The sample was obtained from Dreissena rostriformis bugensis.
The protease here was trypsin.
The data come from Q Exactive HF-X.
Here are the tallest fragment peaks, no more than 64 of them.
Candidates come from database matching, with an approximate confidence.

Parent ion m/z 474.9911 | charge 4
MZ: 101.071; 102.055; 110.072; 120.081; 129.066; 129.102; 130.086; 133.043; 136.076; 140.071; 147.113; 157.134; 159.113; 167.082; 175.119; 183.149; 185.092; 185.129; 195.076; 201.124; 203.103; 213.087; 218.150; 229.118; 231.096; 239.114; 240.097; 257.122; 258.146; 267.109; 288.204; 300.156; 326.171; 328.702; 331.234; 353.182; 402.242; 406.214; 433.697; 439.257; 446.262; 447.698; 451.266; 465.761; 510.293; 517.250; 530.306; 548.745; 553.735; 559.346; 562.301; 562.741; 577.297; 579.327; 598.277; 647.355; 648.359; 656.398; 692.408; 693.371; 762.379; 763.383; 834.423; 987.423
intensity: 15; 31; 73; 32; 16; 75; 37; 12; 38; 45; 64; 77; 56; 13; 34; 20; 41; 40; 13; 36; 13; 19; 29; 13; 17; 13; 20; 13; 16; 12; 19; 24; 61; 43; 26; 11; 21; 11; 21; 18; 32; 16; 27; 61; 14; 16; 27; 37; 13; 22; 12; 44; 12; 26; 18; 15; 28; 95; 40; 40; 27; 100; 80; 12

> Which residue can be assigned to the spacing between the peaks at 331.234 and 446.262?
The step is 115.028; aspartate (D) has residue mass 115.027 and matches it.

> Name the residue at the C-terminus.
The residue is lysine (K).

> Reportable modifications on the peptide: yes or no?
No, none.

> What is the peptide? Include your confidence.
ETEELHHEHVPLDLAK 99%

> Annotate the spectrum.
102.06,a1
110.07,immonium H
129.10,y1-H2O
130.09,y1-NH3
147.11,y1
201.12,y2-NH3
203.10,a2
213.09,b2-H2O
218.15,y2
231.10,b2
300.16,internal DLA
326.17,internal PLD
328.70,y6++
331.23,y3
439.26,internal PLDL
446.26,y4
510.29,internal PLDLA
517.25,internal ELHH
559.35,y5
562.74,b9-H2O++
656.40,y6
987.42,b8-H2O